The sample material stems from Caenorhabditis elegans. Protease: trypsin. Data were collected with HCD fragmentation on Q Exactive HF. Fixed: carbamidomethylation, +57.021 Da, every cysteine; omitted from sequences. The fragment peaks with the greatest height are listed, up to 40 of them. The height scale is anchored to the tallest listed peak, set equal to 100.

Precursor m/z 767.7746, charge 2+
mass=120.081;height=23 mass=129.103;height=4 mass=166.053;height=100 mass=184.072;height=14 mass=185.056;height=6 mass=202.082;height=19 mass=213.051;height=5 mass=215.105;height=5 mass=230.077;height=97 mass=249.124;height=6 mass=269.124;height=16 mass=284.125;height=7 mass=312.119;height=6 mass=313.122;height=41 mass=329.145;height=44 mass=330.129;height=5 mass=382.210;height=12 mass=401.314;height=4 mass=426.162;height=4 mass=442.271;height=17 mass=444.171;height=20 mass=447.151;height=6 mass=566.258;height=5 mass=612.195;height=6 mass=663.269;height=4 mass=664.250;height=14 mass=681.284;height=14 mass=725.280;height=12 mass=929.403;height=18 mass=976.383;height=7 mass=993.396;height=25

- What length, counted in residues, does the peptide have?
  13 residues in total.

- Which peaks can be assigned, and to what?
  F immonium 120.081
y1 166.053
a2 202.082
b2-NH3 213.051
internal-DV 215.105
b2 230.077
y2-CH4SO 249.124
internal-PGN 269.124
b3-NH3 312.119
y2 313.122
b3 329.145
internal-DVD 330.129
internal-PGNL 382.210
b4-H2O 426.162
b4 444.171
y5-H3PO4 612.195
y6-H3PO4 725.280
y9-H3PO4 993.396

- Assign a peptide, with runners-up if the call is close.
  1. NDVDPGNLS(+79.97)DDFM(+15.99)	99%

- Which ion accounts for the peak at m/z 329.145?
  The ion observed at m/z 329.145 is b3. It represents the first 3 residues (NDV), charge 1+.

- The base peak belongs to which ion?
  At m/z 166.053 the ion is y1, which denotes the last residue (M), charge 1+.

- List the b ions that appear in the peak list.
  b2, b3 and b4.

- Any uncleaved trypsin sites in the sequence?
  Zero.